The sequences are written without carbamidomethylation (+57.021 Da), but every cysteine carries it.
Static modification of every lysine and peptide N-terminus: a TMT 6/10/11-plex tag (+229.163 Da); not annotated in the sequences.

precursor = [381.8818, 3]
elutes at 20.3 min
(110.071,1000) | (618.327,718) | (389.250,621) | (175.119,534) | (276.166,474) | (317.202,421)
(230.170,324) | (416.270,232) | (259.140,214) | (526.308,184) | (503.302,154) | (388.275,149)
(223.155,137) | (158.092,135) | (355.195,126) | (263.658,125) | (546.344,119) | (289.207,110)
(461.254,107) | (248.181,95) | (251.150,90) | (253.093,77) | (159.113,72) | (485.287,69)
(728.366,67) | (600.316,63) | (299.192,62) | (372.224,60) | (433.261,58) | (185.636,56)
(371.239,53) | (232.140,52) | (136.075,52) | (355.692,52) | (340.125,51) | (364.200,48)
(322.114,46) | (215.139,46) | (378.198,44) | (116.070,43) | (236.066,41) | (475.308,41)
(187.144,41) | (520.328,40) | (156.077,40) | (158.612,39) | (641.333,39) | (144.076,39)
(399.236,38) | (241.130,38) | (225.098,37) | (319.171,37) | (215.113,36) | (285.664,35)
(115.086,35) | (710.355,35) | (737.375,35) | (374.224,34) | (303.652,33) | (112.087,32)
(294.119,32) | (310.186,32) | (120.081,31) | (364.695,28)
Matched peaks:
| m/z | ion |
|---|---|
| 175.119 | y1 |
| 276.166 | y2 |
| 389.250 | y3 |
| 526.308 | y4 |
| 263.658 | y4(2+) |
| 641.333 | y5 |
| 728.366 | y6 |
| 317.202 | b1 |
| 416.270 | b2 |
| 503.302 | b3 |
| 618.327 | b4 |
| 378.198 | b5(2+) |
| 158.092 | y1-NH3 |
| 259.140 | y2-NH3 |
| 371.239 | y3-H2O |
| 372.224 | y3-NH3 |
| 710.355 | y6-H2O |
| 485.287 | b3-H2O |
| 600.316 | b4-H2O |
| 737.375 | b5-H2O |
| 289.207 | a1 |
| 388.275 | a2 |
| 475.308 | a3 |
| 187.144 | internal IT-CO |
| 215.139 | internal IT |
| 223.155 | internal HI-CO |
| 225.098 | internal DH-CO |
| 251.150 | internal HI |
| 253.093 | internal DH |
| 322.114 | internal SDH-H2O |
| 340.125 | internal SDH |
| 110.071 | H immonium |
| 112.087 | R-NH3 immonium |
| 230.170 | tag ion |
What it could be:
* SVSDHITR - almost certain, 99%
Theoretical neutral mass: 1142.6247 Da; Matched intensity: 81%; Cleavages seen: 7 of 7; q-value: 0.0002; Source protein: Structural maintenance of chromosomes protein 5 (Smc5, Q8CG46); Organism: Mus musculus; Observed mass: 1142.624 Da; Order not shown by the fragments: none

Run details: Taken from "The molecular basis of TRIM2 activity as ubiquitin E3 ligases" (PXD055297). Organisms in this study: Homo sapiens and Mus musculus. The study identifies ubiquitination substrates of the E3 ligase TRIM2 with ubiquitin-specific proximity labelling and TMT proteomics in transfected HEK293-T cells, maps TMEM106B ubiquitination sites and interactors, and profiles the full proteome of wild type versus TRIM2/TRIM3 double knockout mouse stem cell-derived neurons. Sample details: method: TMT isobaric labelling, high pH reversed-phase fractionation, nanoLC-MS/MS DDA; fraction: fraction 7. The digestion used trypsin. Note that fragmentation was by HCD.